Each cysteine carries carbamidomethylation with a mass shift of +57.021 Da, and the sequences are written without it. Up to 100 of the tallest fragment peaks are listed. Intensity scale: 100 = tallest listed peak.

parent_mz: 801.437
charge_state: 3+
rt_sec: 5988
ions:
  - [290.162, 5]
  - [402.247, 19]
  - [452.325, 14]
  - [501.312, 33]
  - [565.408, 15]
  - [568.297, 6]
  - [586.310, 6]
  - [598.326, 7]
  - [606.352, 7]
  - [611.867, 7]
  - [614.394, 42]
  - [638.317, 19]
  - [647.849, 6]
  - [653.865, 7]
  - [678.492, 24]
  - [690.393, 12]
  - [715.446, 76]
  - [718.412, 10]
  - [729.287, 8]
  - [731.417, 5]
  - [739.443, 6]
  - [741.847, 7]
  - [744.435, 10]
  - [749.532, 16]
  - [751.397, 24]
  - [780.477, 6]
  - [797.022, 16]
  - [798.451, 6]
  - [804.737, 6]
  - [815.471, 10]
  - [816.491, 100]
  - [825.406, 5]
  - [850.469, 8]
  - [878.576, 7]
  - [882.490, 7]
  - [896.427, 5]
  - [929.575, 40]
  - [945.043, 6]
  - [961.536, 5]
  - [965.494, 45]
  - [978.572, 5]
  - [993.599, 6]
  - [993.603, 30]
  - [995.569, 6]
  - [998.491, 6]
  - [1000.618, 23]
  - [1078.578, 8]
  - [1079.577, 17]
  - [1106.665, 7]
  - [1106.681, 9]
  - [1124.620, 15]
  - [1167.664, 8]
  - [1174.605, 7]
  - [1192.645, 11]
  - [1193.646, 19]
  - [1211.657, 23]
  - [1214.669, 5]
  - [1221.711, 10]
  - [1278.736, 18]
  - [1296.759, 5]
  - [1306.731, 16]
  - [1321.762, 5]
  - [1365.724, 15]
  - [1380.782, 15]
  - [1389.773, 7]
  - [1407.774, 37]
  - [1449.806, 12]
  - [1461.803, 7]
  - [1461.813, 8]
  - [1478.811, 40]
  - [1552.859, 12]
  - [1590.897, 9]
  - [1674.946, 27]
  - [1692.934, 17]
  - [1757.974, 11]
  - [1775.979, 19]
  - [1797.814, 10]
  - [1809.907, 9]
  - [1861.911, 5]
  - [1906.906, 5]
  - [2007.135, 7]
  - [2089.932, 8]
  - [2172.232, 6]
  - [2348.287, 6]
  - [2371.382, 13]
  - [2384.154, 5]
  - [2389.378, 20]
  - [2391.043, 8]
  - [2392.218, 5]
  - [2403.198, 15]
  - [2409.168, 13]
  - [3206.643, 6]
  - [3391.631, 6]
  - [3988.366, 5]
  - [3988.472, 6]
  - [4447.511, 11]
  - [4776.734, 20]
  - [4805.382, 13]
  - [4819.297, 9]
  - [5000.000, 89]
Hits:
1. ETLELKPAIESLLDVLNTFEK | 99%
Modified residues: none
Formula: C109H180N24O36
Backbone bonds with an ion: 11 of 20
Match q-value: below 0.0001
Observed mass: 2401.289 Da
Marked peaks:
b5-H2O: 568.297
b5: 586.310
y5: 638.317
b12-H2O^2+: 653.865
y6: 751.397
y7: 850.469
b8: 882.490
y8: 965.494
b9: 995.569
y9: 1078.578
b10: 1124.620
b11-H2O: 1193.646
b11: 1211.657
b12-H2O: 1306.731
b14: 1552.859
y19: 2172.232

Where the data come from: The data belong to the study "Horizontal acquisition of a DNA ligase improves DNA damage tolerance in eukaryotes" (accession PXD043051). The sample originates from Adineta vaga. Sample conditions: material: whole animal soluble protein extract. Proteolysis: trypsin. Analysis was carried out on timsTOF Pro.